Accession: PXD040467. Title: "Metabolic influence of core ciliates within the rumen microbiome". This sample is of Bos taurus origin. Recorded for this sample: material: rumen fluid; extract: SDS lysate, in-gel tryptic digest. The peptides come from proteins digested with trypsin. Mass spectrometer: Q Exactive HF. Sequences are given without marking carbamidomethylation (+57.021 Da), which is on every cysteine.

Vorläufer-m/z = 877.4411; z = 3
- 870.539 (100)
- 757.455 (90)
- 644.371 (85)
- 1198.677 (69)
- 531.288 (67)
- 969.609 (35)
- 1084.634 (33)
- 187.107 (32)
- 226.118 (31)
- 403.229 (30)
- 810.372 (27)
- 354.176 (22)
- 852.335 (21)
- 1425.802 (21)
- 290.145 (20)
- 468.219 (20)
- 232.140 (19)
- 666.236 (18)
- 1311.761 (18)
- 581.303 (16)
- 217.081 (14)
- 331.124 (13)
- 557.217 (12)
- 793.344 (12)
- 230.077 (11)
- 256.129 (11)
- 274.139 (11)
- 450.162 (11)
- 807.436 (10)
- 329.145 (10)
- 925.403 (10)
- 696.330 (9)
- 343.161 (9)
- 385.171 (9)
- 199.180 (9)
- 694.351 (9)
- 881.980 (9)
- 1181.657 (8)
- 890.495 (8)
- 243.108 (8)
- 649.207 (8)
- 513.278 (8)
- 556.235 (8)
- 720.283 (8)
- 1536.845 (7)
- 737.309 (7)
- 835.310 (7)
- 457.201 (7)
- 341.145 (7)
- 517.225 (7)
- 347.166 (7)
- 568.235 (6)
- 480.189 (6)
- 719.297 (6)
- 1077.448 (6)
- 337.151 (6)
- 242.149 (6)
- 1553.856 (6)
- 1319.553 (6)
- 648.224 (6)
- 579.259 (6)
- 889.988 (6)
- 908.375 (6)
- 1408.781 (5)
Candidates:
* SVSENGYDPQQNLNDVLLLQLDR: 0.99
Mods: none; Chemical formula: C112H180N32O41; Monoisotopic mass: 2629.2984 Da; Mass error: +1.2 ppm; Backbone bonds with an ion: 17 of 22; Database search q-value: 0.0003; Organism: Bos taurus; Residues the ladder does not order: S1-V2, E4-N5, G6-Y7, P9-Q10, D22-R23
Peak annotations: 187.11: b2; 217.08: internal-SE; 226.12: internal-PQ; 230.08: internal-ND; 242.15: internal-LQ; 243.11: internal-QN; 256.13: b3-H2O; 274.14: b3; 290.15: y2; 329.15: internal-NDV; 331.12: internal-SEN; 341.15: internal-DPQ; 343.16: internal-LND; 354.18: internal-PQQ; 385.17: b4-H2O; 403.23: y3; 450.16: internal-NGYD; 457.20: internal-NLND; 468.22: internal-PQQN; 513.28: y4-H2O; 517.23: b5; 531.29: y4; 556.24: b6-H2O; 557.22: b6-NH3; 581.30: internal-PQQNL; 644.37: y5; 719.30: b7-H2O; 720.28: b7-NH3; 737.31: b7; 757.46: y6; 835.31: b8-NH3; 852.34: b8; 870.54: y7; 889.99: y15++; 890.50: y15++ iso1; 969.61: y8; 1077.45: b10; 1084.63: y9; 1181.66: y10-NH3; 1198.68: y10; 1311.76: y11; 1319.55: b12; 1408.78: y12-NH3; 1425.80: y12; 1536.85: y13-NH3; 1553.86: y13